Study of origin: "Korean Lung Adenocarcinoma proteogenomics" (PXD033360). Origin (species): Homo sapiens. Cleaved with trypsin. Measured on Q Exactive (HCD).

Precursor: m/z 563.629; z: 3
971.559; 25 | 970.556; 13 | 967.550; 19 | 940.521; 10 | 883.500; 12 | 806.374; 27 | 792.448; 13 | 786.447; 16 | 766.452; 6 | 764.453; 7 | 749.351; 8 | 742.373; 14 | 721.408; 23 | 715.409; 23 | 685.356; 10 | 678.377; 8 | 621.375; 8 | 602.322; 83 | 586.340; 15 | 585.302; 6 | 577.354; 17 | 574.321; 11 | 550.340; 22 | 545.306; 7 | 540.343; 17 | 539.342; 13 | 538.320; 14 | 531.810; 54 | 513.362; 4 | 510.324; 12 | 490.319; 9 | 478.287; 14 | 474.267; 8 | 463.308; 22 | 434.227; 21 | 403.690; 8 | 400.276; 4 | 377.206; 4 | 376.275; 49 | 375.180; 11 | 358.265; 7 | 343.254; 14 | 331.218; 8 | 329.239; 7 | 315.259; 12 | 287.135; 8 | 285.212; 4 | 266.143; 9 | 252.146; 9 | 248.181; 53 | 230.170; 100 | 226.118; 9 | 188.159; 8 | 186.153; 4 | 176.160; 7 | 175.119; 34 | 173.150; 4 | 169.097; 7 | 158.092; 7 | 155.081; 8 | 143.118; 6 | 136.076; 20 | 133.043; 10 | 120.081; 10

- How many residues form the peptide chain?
  15 amino acid residues.

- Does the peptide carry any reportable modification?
  Yes. Modification list: a TMT 6/10/11-plex tag on the N-terminus, oxidation on M1 and oxidation on M5.

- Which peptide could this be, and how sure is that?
  [TMT6plex]-M[Oxidation]GPAM[Oxidation]GPALGAGIER (99%)

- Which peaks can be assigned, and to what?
  m/z 175.119: y1
m/z 474.267: y4
m/z 545.306: y5
m/z 715.409: y7
m/z 786.447: y8
m/z 883.500: y9
m/z 940.521: y10
m/z 377.206: b1
m/z 434.227: b2
m/z 602.322: b4
m/z 749.351: b5
m/z 806.374: b6
m/z 158.092: y1-NH3
m/z 287.135: y2-NH3
m/z 585.302: y6-NH3
m/z 538.320: b4-CH4SO
m/z 685.356: b5-CH4SO
m/z 742.373: b6-CH4SO
m/z 574.321: a4
m/z 226.118: internal GPA
m/z 230.170: intact tag

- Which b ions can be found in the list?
  b1, b2, b4, b5 and b6.

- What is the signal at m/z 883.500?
  That peak, m/z 883.500, is y9: the last 9 residues (PALGAGIER), charge 1+.

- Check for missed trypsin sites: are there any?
  No site was missed.